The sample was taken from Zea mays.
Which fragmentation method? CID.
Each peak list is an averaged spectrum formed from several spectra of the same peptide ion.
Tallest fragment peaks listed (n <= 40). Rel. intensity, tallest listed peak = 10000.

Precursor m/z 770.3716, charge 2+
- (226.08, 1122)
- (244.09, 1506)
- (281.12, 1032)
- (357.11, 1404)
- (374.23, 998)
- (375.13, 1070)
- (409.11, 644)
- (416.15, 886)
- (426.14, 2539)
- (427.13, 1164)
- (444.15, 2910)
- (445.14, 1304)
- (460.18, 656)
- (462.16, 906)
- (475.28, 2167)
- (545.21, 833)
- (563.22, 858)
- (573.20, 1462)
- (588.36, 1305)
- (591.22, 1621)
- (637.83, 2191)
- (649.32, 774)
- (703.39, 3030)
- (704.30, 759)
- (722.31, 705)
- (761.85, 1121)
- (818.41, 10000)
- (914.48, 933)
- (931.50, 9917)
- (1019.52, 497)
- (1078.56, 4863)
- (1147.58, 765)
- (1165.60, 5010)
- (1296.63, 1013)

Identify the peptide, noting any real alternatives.
#1 ENMSFLDDLTNLK | 99%

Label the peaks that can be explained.
| m/z | ion |
|---|---|
| 226.08 | b2-H2O |
| 244.09 | b2 |
| 357.11 | b3-H2O |
| 374.23 | y3 |
| 375.13 | b3 |
| 444.15 | b4-H2O |
| 445.14 | b4-H2O iso1 |
| 462.16 | b4 |
| 475.28 | y4 |
| 588.36 | y5 |
| 591.22 | b5-H2O |
| 703.39 | y6 |
| 704.30 | b6-H2O |
| 722.31 | b6 |
| 761.85 | parent-NH3++ |
| 818.41 | y7 |
| 914.48 | y8-NH3 |
| 931.50 | y8 |
| 1078.56 | y9 |
| 1147.58 | y10-H2O |
| 1165.60 | y10 |
| 1296.63 | y11 |

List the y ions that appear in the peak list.
y3, y4, y5, y6, y7, y8, y9, y10 and y11.

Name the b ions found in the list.
b2, b3, b4 and b6.